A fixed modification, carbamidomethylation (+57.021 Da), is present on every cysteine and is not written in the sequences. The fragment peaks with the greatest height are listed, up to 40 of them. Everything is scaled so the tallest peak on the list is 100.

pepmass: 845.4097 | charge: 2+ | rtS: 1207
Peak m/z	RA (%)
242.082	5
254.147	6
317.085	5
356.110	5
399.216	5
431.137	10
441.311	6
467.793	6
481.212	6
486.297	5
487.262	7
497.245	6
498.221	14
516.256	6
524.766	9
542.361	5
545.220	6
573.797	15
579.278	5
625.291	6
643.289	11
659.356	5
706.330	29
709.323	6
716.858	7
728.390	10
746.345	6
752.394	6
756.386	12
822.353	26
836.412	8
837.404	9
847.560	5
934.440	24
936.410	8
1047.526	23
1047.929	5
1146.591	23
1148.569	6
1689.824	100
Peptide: EEDGIVLIDQDKCR
Reliability: strong
Calculated monoisotopic mass: 1688.8039 Da
Mass error: +0.5 ppm
Backbone bonds with an ion: 5 of 13
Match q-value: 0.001
Precursor neutral mass: 1688.805 Da
Peak annotations:
ion	m/z
y5	706.330
y7	934.440
y8	1047.526
y9	1146.591
y9++	573.797
b4	431.137
b6	643.289
b7	756.386
b3-H2O	356.110
b6-H2O	625.291
precursor-H2O++	836.412

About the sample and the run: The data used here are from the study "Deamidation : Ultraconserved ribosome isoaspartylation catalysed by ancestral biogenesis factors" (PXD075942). The biological source of the sample is Escherichia coli. The enzyme used for digestion was trypsin. Acquired on timsTOF Pro 2.